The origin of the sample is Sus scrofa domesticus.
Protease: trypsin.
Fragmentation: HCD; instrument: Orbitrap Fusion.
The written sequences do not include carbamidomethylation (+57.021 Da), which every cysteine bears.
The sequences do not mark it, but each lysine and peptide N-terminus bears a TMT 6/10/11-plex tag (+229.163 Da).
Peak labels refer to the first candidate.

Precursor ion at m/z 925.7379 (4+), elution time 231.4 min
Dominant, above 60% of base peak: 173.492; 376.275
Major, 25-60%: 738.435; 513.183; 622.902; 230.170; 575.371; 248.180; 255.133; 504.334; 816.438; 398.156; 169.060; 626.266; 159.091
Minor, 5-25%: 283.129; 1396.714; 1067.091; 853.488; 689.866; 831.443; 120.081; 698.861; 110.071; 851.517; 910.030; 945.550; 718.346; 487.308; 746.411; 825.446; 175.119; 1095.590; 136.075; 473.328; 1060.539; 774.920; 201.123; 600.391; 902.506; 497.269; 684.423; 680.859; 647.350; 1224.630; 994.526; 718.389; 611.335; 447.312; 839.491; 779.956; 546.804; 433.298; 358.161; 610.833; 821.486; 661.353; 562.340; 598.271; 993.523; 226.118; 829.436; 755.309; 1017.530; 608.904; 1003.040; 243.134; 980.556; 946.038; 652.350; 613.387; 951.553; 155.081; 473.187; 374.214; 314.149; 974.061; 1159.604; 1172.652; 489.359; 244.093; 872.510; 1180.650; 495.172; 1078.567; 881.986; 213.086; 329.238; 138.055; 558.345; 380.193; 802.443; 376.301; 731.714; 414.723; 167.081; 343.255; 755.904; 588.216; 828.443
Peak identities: 175.119 [y1]; 647.350 [y7]; 718.389 [y8]; 902.506 [y10]; 1017.530 [y11]; 1396.714 [y15]; 698.861 [y15^2]; 329.238 [b1]; 613.387 [b4]; 684.423 [b5]; 821.486 [b6]; 993.523 [b8]; 497.269 [b8^2]; 546.804 [b9^2]; 610.833 [b10^2]; 661.353 [b11^2]; 689.866 [b12^2]; 746.411 [b13^2]; 774.920 [b14^2]; 825.446 [b15^2]; 881.986 [b16^2]; 1003.040 [b18^2]; 1224.630 [y13-H2O]; 652.350 [b11-H2O^2]; 680.859 [b12-H2O^2]; 816.438 [b15-H2O^2]; 994.526 [b18-NH3^2]; 380.193 [int PGPQ]; 110.071 [immonium H]; 159.091 [immonium W]; 230.170 [cleaved tag]; 611.335 [b10^2 M+1]
Leading candidate: VGNLAHGDVQTGLGTIQNWLPGPQDAIAGGLASSR (0.99)
Modified residues: only the fixed ones; Formula: C158[13C]4H260N47[15N]O51; Theoretical neutral mass: 3698.9332 Da; Error: -2.9 ppm; Matched intensity: 28%; Residues whose order the peaks leave open: G2-L4, G7-D8, Q17-N18, W19-L20, P21-Q24, A26-I27, G29-S34